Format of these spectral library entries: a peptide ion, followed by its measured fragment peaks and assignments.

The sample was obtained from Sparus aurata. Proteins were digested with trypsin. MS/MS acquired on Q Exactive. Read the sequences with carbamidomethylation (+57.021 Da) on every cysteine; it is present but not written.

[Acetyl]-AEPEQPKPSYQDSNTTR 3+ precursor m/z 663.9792
141.10 | 130
147.08 | 105
147.11 | 303
157.10 | 105
158.09 | 184 y1-NH3
169.10 | 162
173.09 | 112
173.13 | 125
175.12 | 785 y1
181.10 | 80
185.09 | 103
187.14 | 126
191.12 | 83
192.10 | 79
195.08 | 95
199.11 | 413
201.09 | 93
201.12 | 166
209.09 | 149
212.10 | 132
213.09 | 87
219.11 | 180
226.08 | 75
226.12 | 130
226.15 | 650
227.10 | 652
237.12 | 176
240.10 | 195
240.13 | 106
242.15 | 76
243.10 | 98 b2
244.09 | 99
244.13 | 123
254.15 | 99
258.11 | 118
258.14 | 109
261.15 | 79
267.11 | 101
271.17 | 156
290.15 | 120
304.16 | 132
325.68 | 110
355.16 | 692 internal PEQ
358.21 | 264
359.17 | 117
377.18 | 93
377.22 | 77 y3
399.23 | 88
401.22 | 93
429.24 | 188
472.25 | 115
490.26 | 81
491.25 | 90 y4
577.60 | 118
578.29 | 468 y5
580.30 | 93 internal PEQPK
583.28 | 231 y15+++
584.76 | 341 y10++
599.35 | 183
606.33 | 96
617.27 | 83
629.34 | 102
631.33 | 110
631.83 | 149
646.37 | 187
647.35 | 322
648.81 | 116 y11++
657.36 | 110
693.31 | 650 y6
697.33 | 297 y12++
711.39 | 88
714.38 | 178
715.39 | 245
728.32 | 128
744.34 | 76
750.31 | 75
752.36 | 249 y13-H2O++
752.86 | 530 y13-NH3++
761.36 | 81 y13++
785.42 | 177
786.43 | 385
793.85 | 99
804.34 | 89 y7-NH3
816.88 | 127 y14-H2O++
821.37 | 330 y7
825.88 | 166 y14++
865.90 | 81 y15-NH3++
868.46 | 78
874.41 | 361 y15++
874.91 | 441 y15++ isotope
949.49 | 97
984.43 | 134 y8
1063.50 | 122
1064.42 | 174
1072.47 | 86
1151.49 | 131 y10-NH3
1168.52 | 999 y10
1232.52 | 109
1393.66 | 271 y12
1768.19 | 73
Estimated confidence: 99%

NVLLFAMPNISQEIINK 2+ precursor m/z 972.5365
136.08 | 108
173.55 | 96
180.30 | 114
186.12 | 623 a2
214.12 | 952 b2
215.44 | 90
223.08 | 96
228.13 | 160 internal NI
258.85 | 91
261.16 | 105 y2
312.16 | 104
325.19 | 156 internal PNI
327.20 | 949 b3
374.24 | 198 y3
440.29 | 276 b4
545.31 | 98
641.36 | 155 b6-NH3
658.39 | 123 b6
669.32 | 301 internal PNISQE
702.77 | 112
782.40 | 349
831.46 | 143 y7
1049.77 | 114
1155.64 | 999 y10
1155.84 | 137
1286.68 | 228 y11
1357.71 | 282 y12
1358.73 | 255
1504.78 | 292 y13
1811.31 | 144
Estimated confidence: 99%

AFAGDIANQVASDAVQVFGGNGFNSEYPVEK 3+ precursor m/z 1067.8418
228.13 | 57 internal QV
240.13 | 55
258.14 | 149 y2-H2O
276.16 | 125 y2
287.58 | 46
326.17 | 108 internal PVE
339.04 | 46
357.18 | 60 internal AGDI
363.20 | 58
373.17 | 66 internal VASD
379.11 | 51
462.20 | 69 b5
472.28 | 999 y4
484.25 | 48
512.50 | 49
551.71 | 47
575.28 | 106 b6
585.68 | 49
587.32 | 50
615.27 | 79
630.80 | 66
635.34 | 253 y5
671.34 | 54
686.31 | 81
760.36 | 75 b8
769.38 | 68
851.41 | 150 y7
888.42 | 108 b9
965.46 | 114 y8
971.46 | 82 y18++
987.50 | 115 b10
996.47 | 55
1130.60 | 64
1169.55 | 103 y10
1222.36 | 60
1261.58 | 77
1314.60 | 83 b14-NH3
1331.62 | 78 b14
1332.62 | 91 b14 isotope
1340.61 | 67 y12
1341.61 | 111
1370.68 | 61 y26++
1380.62 | 69
1397.64 | 262 y13
1398.64 | 298 y13 isotope
1430.69 | 90 b15
1458.71 | 71
1544.70 | 143 y14
1545.71 | 205 y14 isotope
1605.78 | 61
1703.82 | 56
3091.95 | 67
Estimated confidence: 99%